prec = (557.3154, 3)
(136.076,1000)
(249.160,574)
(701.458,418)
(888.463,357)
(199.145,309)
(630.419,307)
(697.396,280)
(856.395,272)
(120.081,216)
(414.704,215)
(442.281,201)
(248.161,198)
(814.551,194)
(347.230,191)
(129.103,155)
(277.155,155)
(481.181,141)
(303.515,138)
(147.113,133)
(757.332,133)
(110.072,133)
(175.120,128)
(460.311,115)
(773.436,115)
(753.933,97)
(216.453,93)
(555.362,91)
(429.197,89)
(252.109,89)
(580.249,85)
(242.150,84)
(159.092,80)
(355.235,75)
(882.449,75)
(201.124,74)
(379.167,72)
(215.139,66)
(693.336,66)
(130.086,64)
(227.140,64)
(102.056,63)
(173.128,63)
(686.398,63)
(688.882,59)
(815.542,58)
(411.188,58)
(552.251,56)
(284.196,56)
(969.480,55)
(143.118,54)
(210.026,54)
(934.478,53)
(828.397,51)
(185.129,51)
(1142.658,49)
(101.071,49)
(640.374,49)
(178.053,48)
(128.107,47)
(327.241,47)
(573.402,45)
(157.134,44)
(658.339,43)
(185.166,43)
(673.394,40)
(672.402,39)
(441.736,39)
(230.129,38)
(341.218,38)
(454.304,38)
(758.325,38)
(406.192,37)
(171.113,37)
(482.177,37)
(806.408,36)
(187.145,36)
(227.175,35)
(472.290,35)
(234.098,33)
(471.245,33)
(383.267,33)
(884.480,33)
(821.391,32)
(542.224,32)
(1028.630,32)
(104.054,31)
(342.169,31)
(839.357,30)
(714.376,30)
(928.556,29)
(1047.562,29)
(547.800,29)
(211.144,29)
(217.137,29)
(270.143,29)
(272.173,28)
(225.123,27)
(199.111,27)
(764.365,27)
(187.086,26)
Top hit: YLGGHNDVLAGLIVTK
Chance of being right: 99%
Modifications: none
Molecular formula: C76H124N20O22
Explained intensity: 54%
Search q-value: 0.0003
Neutral mass: 1668.924 Da
Order not fixed by the main ion series: H5-N6
What each peak is: 110.072 is imm H, 129.103 is y1-H2O, 130.086 is y1-NH3, 136.076 is imm Y, 143.118 is internal-LG-CO, 147.113 is y1, 157.134 is internal-LA-CO, 171.113 is internal-LG, 173.128 is internal-VT-CO, 185.129 is internal-LA, 201.124 is internal-VT, 227.175 is internal-LI, 242.150 is internal-LAG, 248.161 is y2, 249.160 is a2, 252.109 is internal-HN, 277.155 is b2, 284.196 is internal-VLA, 341.218 is internal-VLAG, 347.230 is y3, 355.235 is internal-LAGL, 379.167 is b7(2+), 383.267 is internal-GLIV, 460.311 is y4, 573.402 is y5, 630.419 is y6, 640.374 is y12(2+), 688.882 is y14-NH3(2+), 697.396 is y14(2+), 701.458 is y7, 753.933 is y15(2+), 757.332 is b7, 828.397 is a8, 856.395 is b8, 969.480 is b9, 1028.630 is y10

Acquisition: The material is from Cohnella sp. Culture supernatants in LDS buffer, short NuPAGE run, in-gel trypsin digestion; nanoLC C18 110 min gradient on Q Exactive HF-X, positive DDA HCD; MaxQuant LFQ. Experimental condition: strain: 56 VKM B-36720; genome: JAZDQE000000000; material: culture supernatant (secretome); extract: in-gel tryptic digest. The peptides come from proteins digested with trypsin. Fragmentation was carried out by HCD.